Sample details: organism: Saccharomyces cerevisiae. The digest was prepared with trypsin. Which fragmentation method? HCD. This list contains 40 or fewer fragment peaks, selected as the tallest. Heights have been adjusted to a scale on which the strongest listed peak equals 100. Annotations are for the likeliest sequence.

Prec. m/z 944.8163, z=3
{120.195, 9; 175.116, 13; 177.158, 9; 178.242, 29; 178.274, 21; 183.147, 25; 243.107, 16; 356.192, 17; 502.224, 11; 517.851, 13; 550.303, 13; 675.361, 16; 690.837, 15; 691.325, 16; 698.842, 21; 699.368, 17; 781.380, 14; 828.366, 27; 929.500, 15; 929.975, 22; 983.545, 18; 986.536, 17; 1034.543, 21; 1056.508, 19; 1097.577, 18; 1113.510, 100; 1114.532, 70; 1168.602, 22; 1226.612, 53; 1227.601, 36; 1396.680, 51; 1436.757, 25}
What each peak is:
1113.510  y9
1226.612  y10
1396.680  b12
1436.757  y12
1168.602  b10
698.842  b12^2
1056.508  y8
1097.577  b9
983.545  b8
550.303  y4
175.116  y1
Proposed peptide: VIFHPEFLNANNPILGLDYDEFVR - 90%
Modified residues: none | Elemental formula: C133H194N32O37 | Theoretical neutral mass: 2831.4283 Da | Explained intensity: 45% | Bonds covered: 9 of 23 | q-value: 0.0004